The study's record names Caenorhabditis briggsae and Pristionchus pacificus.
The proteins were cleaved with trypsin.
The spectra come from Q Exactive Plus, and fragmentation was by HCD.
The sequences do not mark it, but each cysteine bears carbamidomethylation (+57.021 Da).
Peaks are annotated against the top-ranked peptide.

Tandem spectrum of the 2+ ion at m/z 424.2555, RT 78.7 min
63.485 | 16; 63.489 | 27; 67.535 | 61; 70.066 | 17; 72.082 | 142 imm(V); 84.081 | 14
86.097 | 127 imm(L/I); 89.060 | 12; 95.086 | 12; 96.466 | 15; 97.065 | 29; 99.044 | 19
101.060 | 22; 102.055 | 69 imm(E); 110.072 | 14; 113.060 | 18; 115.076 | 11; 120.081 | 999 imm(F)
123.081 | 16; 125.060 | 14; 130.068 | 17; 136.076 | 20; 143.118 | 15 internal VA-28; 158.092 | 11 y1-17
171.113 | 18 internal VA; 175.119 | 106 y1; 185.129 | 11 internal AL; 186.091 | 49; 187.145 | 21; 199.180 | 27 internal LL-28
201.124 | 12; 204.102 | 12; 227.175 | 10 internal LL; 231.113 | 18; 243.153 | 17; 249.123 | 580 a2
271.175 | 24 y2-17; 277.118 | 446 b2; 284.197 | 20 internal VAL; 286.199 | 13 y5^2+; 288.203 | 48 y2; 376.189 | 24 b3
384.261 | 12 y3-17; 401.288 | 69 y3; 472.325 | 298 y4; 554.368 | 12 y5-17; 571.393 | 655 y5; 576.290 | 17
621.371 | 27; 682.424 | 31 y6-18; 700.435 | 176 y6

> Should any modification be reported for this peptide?
None.

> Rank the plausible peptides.
FEVALLR, 99%

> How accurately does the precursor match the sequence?
theoretical_mz=424.2554; error=+0.1 ppm.

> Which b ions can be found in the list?
b2 and b3.